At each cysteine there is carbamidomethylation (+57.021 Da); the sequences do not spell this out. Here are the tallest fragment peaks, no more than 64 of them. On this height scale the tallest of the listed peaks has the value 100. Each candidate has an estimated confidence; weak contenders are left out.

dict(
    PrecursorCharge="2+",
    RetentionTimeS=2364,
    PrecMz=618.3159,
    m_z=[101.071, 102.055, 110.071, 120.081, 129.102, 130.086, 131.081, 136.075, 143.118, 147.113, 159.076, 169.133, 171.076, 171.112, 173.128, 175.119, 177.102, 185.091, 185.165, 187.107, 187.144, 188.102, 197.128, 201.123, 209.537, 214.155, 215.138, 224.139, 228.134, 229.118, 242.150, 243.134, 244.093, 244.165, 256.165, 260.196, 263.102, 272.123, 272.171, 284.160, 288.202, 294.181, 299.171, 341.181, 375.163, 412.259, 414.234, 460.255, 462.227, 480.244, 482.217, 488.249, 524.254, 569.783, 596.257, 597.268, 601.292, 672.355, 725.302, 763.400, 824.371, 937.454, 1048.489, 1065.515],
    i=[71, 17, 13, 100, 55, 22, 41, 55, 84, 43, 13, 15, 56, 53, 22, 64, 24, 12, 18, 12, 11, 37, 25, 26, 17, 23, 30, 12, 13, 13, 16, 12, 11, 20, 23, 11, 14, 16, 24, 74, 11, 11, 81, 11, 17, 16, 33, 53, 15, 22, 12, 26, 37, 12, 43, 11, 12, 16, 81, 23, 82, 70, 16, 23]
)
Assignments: y(1) +R = 175.12, y(3) +FC = 482.22, y(4) +N = 596.26, y(5) +E = 725.30, y(6) +V = 824.37, y(7) +L = 937.45, y(8) +Q = 1065.52, b(2) +AV = 171.11, b(3) +Q = 299.17, b(4) +L = 412.26, y(8)-17 = 1048.49, y(8)-18^2 = 524.25, a(2) = 143.12, immonium Q = 101.07, immonium E = 102.06, immonium F = 120.08
Suggested sequence: AVQLVENFCR
Confidence in the match: very high, 99%
Also possible: nothing close
Modified residues: only the fixed ones
Calculated monoisotopic mass: 1234.6128 Da
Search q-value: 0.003
Protein match: Prothrombin (F2, P00734)
Protein positions: 254-263
Species: Homo sapiens
Specificity: one end was not made by the enzyme

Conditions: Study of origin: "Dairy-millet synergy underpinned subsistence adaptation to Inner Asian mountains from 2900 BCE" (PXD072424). organism=Homo sapiens. Conditions of this sample: material: dental calculus; extract: EDTA demineralization, FASP tryptic digest. Cleavage enzyme: trypsin. Acquisition was done on Q Exactive HF.